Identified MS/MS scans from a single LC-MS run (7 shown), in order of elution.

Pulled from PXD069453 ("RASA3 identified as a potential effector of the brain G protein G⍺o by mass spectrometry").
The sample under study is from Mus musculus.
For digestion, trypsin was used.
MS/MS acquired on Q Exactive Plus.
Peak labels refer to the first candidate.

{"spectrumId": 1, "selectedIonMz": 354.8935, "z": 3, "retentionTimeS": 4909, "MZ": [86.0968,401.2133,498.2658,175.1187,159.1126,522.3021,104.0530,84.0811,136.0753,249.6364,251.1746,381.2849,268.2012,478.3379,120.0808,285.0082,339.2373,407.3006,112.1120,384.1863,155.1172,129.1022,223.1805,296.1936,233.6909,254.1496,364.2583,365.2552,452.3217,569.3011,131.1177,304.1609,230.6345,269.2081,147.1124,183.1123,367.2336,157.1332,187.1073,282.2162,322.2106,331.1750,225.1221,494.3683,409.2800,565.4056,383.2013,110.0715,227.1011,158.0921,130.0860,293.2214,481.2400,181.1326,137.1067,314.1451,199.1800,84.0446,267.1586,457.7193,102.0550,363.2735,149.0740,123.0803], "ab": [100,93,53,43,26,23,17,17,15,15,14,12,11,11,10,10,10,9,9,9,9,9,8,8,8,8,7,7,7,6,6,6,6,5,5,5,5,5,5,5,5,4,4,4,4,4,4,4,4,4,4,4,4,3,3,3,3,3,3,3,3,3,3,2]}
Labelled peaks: [(175.12, "y1 +R"), (304.16, "y2 +E"), (401.21, "y3 +P"), (498.27, "y4 +P"), (249.64, "y4++"), (569.30, "y5 +A"), (268.20, "b2 +(+26)-IK"), (381.28, "b3 +I"), (494.37, "b4 +I"), (565.41, "b5 +A"), (158.09, "y1-NH3"), (383.20, "y3-H2O"), (384.19, "y3-NH3"), (481.24, "y4-NH3"), (251.17, "b2-NH3"), (363.27, "b3-H2O"), (364.26, "b3-NH3"), (112.11, "a1"), (227.10, "internal PE"), (84.04, "imm E-H2O"), (84.08, "imm K-NH3"), (86.10, "imm L/I"), (102.06, "imm E")]
Top hit: (+26)-IKIIAPPER 0.85

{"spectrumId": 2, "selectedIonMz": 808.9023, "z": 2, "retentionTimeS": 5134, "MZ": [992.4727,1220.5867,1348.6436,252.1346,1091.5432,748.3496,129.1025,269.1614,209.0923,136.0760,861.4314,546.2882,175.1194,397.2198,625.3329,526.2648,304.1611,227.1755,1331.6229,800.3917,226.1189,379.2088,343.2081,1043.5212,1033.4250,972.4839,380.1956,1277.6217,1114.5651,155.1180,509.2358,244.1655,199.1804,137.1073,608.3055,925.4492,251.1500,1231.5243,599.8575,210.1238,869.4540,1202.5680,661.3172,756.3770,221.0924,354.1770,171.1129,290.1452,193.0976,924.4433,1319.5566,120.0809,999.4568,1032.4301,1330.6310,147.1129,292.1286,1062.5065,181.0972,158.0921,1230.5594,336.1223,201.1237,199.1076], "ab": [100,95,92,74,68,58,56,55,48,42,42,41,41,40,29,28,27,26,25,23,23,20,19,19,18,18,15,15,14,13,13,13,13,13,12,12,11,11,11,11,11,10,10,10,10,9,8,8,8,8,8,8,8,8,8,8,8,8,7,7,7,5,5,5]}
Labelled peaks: [(175.12, "y1 +R"), (304.16, "y2 +E"), (546.29, "y4 +LE"), (661.32, "y5 +D"), (748.35, "y6 +S"), (861.43, "y7 +I"), (992.47, "y8 +M"), (1091.54, "y9 +V"), (1220.59, "y10 +E"), (1348.64, "y11 +Q"), (269.16, "b2 +(+26)-NK"), (397.22, "b3 +Q"), (526.26, "b4 +E"), (625.33, "b5 +V"), (756.38, "b6 +M"), (869.45, "b7 +I"), (158.09, "y1-NH3"), (1202.57, "y10-H2O"), (1330.63, "y11-H2O"), (1331.62, "y11-NH3"), (251.15, "b2-H2O"), (252.13, "b2-NH3"), (379.21, "b3-H2O"), (380.20, "b3-NH3"), (509.24, "b4-NH3"), (608.31, "b5-NH3"), (800.39, "parent-NH3++"), (201.12, "internal IS")]
Top hit: (+26)-NKQEVMISDLEER 0.90

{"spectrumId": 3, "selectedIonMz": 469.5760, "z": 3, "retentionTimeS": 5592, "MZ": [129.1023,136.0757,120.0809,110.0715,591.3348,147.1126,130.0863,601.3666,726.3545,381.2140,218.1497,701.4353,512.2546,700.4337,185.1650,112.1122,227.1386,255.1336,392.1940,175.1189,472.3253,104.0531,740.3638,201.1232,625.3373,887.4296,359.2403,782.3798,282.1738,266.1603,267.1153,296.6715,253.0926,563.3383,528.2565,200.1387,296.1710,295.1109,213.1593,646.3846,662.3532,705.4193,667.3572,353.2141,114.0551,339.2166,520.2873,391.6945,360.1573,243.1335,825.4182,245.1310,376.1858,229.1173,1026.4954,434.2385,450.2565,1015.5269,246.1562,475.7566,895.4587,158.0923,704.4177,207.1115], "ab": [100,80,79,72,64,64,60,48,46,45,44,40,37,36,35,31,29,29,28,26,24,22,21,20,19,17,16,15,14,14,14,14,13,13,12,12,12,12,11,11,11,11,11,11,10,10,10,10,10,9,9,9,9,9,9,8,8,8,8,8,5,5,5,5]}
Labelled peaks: [(147.11, "y1 +K"), (218.15, "y2 +A"), (381.21, "y3 +Y"), (512.25, "y4 +M"), (625.34, "y5 +L"), (740.36, "y6 +D"), (887.43, "y7 +F"), (1015.53, "y8 +K"), (255.13, "b2 +(+26)-LD"), (392.19, "b3 +H"), (520.29, "b4 +K"), (667.36, "b5 +F"), (782.38, "b6 +D"), (391.69, "b6++"), (895.46, "b7 +L"), (1026.50, "b8 +M"), (129.10, "y1-H2O"), (130.09, "y1-NH3"), (200.14, "y2-H2O"), (201.12, "y2-NH3"), (112.11, "a1"), (227.14, "a2"), (229.12, "internal DL"), (245.13, "internal LM"), (253.09, "internal DH"), (266.16, "internal HK"), (267.12, "internal MY-CO"), (295.11, "internal MY"), (360.16, "internal DLM"), (376.19, "internal FDL"), (528.26, "internal DHKF"), (104.05, "imm M"), (110.07, "imm H"), (120.08, "imm F"), (136.08, "imm Y")]
Top hit: (+26)-LDHKFDLMYAK 0.85

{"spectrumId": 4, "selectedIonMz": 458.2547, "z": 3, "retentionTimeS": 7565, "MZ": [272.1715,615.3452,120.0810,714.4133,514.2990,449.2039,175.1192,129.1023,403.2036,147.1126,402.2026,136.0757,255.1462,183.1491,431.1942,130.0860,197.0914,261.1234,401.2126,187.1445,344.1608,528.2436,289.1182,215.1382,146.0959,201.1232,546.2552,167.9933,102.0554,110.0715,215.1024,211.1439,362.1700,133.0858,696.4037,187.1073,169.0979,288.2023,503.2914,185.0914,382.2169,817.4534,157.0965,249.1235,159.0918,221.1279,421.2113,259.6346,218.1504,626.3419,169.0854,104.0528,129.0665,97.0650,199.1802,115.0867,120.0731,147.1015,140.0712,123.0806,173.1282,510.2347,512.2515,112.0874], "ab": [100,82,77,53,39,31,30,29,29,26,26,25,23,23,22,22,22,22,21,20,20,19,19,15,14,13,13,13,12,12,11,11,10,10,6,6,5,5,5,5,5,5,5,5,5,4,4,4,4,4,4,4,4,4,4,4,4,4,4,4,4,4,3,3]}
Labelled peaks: [(175.12, "y1 +R"), (272.17, "y2 +P"), (401.21, "y3 +E"), (514.30, "y4 +L"), (615.35, "y5 +T"), (714.41, "y6 +V"), (215.10, "b2 +(ac)-AT"), (362.17, "b3 +F"), (449.20, "b4 +S"), (546.26, "b5 +P"), (255.15, "y2-NH3"), (696.40, "y6-H2O"), (197.09, "b2-H2O"), (344.16, "b3-H2O"), (431.19, "b4-H2O"), (528.24, "b5-H2O"), (187.11, "a2"), (157.10, "internal SP-CO"), (173.13, "internal VT-CO"), (183.15, "internal PI-CO"), (185.09, "internal SP"), (187.14, "internal TL-CO"), (201.12, "internal VT"), (211.14, "internal PI"), (215.14, "internal TL"), (221.13, "internal TF-CO"), (249.12, "internal TF"), (102.06, "imm E"), (112.09, "imm R-NH3"), (120.08, "imm F")]
Top hit: (ac)-ATFSPIVTLEPR 0.90

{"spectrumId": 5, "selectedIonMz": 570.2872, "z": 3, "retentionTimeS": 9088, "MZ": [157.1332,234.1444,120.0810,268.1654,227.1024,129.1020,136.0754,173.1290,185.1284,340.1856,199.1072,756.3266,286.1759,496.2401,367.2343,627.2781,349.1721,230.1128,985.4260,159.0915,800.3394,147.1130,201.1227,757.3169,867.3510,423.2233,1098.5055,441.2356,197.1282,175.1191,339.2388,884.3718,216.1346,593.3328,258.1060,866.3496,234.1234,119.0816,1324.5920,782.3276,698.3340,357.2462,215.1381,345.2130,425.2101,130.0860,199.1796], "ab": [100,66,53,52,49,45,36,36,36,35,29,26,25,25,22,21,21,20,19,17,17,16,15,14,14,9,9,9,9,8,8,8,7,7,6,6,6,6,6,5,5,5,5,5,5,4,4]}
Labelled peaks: [(147.11, "y1 +K"), (234.14, "y2 +S"), (349.17, "y3 +D"), (496.24, "y4 +F"), (627.28, "y5 +M"), (756.33, "y6 +Q(deam)"), (884.37, "y7 +Q"), (985.43, "y8 +T"), (1098.51, "y9 +L"), (1324.59, "y11 +PE"), (185.13, "b2 +AL"), (286.18, "b3 +T"), (129.10, "y1-H2O"), (130.09, "y1-NH3"), (216.13, "y2-H2O"), (867.35, "y7-NH3"), (268.17, "b3-H2O"), (367.23, "b4-H2O"), (593.33, "b6-H2O"), (157.13, "a2"), (173.13, "internal TV-CO"), (197.13, "internal VP"), (199.11, "internal PE-CO"), (201.12, "internal TV"), (215.14, "internal LT"), (227.10, "internal PE"), (230.11, "internal TQ"), (258.11, "internal QQ(deam)"), (340.19, "internal PEL"), (441.24, "internal PELT"), (698.33, "internal PELTQQ(deam)"), (120.08, "imm F")]
Top hit: ALTVPELTQQ(deam)MFDSK 0.98

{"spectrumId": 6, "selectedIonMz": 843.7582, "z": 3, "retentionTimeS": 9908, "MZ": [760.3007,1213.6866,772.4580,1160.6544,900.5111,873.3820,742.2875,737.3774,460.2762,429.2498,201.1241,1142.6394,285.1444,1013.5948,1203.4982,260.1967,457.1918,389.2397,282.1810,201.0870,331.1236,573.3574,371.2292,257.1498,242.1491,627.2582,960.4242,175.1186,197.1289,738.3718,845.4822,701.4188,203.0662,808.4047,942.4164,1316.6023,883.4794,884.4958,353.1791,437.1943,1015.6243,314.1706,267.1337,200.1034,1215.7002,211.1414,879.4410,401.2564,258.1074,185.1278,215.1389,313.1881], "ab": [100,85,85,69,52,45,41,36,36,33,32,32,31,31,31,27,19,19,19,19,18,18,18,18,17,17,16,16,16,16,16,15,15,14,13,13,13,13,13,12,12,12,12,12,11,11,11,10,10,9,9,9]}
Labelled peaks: [(260.20, "y2 +LK"), (389.24, "y3 +E"), (460.28, "y4 +A"), (573.36, "y5 +I"), (701.42, "y6 +Q"), (772.46, "y7 +A"), (900.51, "y8 +Q"), (1013.59, "y9 +L"), (1142.64, "y10 +E"), (1213.69, "y11 +A"), (285.14, "b2 +(ac)-LE"), (457.19, "b4 +GD"), (760.30, "b7 +STD"), (873.38, "b8 +L"), (960.42, "b9 +S"), (1203.50, "b11 +DQ"), (371.23, "y3-H2O"), (883.48, "y8-NH3"), (267.13, "b2-H2O"), (627.26, "b6-H2O"), (742.29, "b7-H2O"), (942.42, "b9-H2O"), (257.15, "a2"), (314.17, "a3"), (185.13, "internal IA"), (200.10, "internal QA"), (201.09, "internal AE"), (201.12, "internal LS"), (203.07, "internal DS"), (242.15, "internal QI"), (313.19, "internal QIA"), (331.12, "internal SDQ")]
Top hit: (ac)-LEGDSTDLSDQIAELQAQIAELK 0.85

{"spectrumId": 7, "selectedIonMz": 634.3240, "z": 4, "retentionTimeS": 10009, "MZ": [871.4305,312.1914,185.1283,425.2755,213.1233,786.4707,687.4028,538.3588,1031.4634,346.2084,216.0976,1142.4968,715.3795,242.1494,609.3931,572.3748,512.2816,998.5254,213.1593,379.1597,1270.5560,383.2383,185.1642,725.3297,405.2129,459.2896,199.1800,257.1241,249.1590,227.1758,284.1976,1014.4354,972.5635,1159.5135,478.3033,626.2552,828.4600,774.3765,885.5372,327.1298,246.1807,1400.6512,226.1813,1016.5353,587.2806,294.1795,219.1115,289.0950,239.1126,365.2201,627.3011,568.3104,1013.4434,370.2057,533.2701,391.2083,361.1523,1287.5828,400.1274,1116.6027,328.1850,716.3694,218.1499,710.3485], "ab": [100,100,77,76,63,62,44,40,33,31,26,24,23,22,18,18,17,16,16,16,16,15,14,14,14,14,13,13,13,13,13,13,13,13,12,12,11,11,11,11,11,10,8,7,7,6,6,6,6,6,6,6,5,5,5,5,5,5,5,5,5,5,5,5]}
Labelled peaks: [(246.18, "y2 +VK"), (383.24, "y3 +H"), (512.28, "y4 +E"), (627.30, "y5 +D"), (774.38, "y6 +F"), (871.43, "y7 +P"), (1031.46, "y8 +C(cam)"), (1159.51, "y9 +Q"), (1287.58, "y10 +Q"), (1400.65, "y11 +L"), (213.12, "b2 +(ac)-GL"), (312.19, "b3 +V"), (425.28, "b4 +L"), (538.36, "b5 +I"), (609.39, "b6 +A"), (1013.44, "y8-H2O"), (1014.44, "y8-NH3"), (1142.50, "y9-NH3"), (1270.56, "y10-NH3"), (294.18, "b3-H2O"), (1116.60, "b10-H2O"), (185.13, "a2"), (284.20, "a3"), (185.16, "internal LV-CO"), (199.18, "internal LI-CO"), (213.16, "internal LV"), (216.10, "internal SQ"), (219.11, "internal AF"), (227.18, "internal LI"), (242.15, "internal LQ"), (257.12, "internal QQ"), (289.10, "internal QC(cam)"), (361.15, "internal SQY-H2O"), (370.21, "internal LQQ"), (379.16, "internal SQY"), (405.21, "internal QYL"), (533.27, "internal QYLQ"), (626.26, "internal PFDEH")]
Top hit: (ac)-GLVLIAFSQYLQQC(cam)PFDEHVK 0.90